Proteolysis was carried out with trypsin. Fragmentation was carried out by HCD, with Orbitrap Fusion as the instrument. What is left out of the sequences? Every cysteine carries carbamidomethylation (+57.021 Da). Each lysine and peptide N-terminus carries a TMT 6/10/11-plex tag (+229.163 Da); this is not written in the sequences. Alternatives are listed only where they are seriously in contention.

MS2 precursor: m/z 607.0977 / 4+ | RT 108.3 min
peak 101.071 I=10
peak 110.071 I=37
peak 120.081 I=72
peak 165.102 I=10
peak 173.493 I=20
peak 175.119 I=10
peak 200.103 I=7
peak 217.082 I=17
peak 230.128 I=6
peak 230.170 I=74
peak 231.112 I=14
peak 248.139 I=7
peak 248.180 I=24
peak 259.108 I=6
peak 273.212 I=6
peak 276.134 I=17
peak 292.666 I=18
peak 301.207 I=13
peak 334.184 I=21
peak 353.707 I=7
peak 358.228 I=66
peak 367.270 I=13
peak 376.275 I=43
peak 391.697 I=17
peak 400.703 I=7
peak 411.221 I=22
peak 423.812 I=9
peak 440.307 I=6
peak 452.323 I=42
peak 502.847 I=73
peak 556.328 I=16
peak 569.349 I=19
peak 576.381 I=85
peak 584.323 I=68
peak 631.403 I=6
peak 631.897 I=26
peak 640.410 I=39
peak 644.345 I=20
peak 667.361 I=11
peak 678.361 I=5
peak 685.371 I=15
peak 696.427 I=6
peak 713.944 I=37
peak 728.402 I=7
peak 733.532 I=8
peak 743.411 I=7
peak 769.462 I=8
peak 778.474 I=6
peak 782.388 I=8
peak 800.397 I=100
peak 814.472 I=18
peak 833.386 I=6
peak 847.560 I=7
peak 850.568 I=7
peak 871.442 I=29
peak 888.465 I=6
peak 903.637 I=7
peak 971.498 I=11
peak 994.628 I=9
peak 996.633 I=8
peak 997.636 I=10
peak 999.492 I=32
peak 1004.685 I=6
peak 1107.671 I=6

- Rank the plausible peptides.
  * AGPETDAQFQFTGIKK, probability 99%

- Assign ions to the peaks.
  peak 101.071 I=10 immonium Q
peak 110.071 I=37 ?
peak 120.081 I=72 immonium F
peak 165.102 I=10 ?
peak 173.493 I=20 ?
peak 175.119 I=10 ?
peak 200.103 I=7 int AQ
peak 217.082 I=17 int TD
peak 230.128 I=6 ?
peak 230.170 I=74 intact tag
peak 231.112 I=14 ?
peak 248.139 I=7 int QF-CO
peak 248.180 I=24 ?
peak 259.108 I=6 ?
peak 273.212 I=6 a1
peak 276.134 I=17 int QF
peak 292.666 I=18 ?
peak 301.207 I=13 b1
peak 334.184 I=21 ?
peak 353.707 I=7 ?
peak 358.228 I=66 b2
peak 367.270 I=13 y2++
peak 376.275 I=43 y1
peak 391.697 I=17 ?
peak 400.703 I=7 ?
peak 411.221 I=22 ?
peak 423.812 I=9 y3++
peak 440.307 I=6 ?
peak 452.323 I=42 y4++
peak 502.847 I=73 y5++
peak 556.328 I=16 a4
peak 569.349 I=19 ?
peak 576.381 I=85 y6++
peak 584.323 I=68 b4
peak 631.403 I=6 y7-H2O++
peak 631.897 I=26 y7-NH3++
peak 640.410 I=39 y7++
peak 644.345 I=20 ?
peak 667.361 I=11 b5-H2O
peak 678.361 I=5 ?
peak 685.371 I=15 b5
peak 696.427 I=6 ?
peak 713.944 I=37 y8++
peak 728.402 I=7 ?
peak 733.532 I=8 y2
peak 743.411 I=7 ?
peak 769.462 I=8 y9-NH3++
peak 778.474 I=6 ?
peak 782.388 I=8 b6-H2O
peak 800.397 I=100 b6
peak 814.472 I=18 ?
peak 833.386 I=6 ?
peak 847.560 I=7 ?
peak 850.568 I=7 ?
peak 871.442 I=29 b7
peak 888.465 I=6 ?
peak 903.637 I=7 y4
peak 971.498 I=11 a8
peak 994.628 I=9 ?
peak 996.633 I=8 ?
peak 997.636 I=10 ?
peak 999.492 I=32 b8
peak 1004.685 I=6 y5
peak 1107.671 I=6 ?

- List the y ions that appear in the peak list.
  y1, y2, y3, y4, y5, y6, y7 and y8.

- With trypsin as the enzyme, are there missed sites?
  Cleavage did not occur after K15; the total is 1.

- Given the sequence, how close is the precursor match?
  The computed m/z is 607.0978; the error is therefore -0.2 ppm.

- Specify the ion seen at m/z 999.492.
  You are looking at b8 at m/z 999.492, which corresponds to the first 8 residues (AGPETDAQ), charge 1+.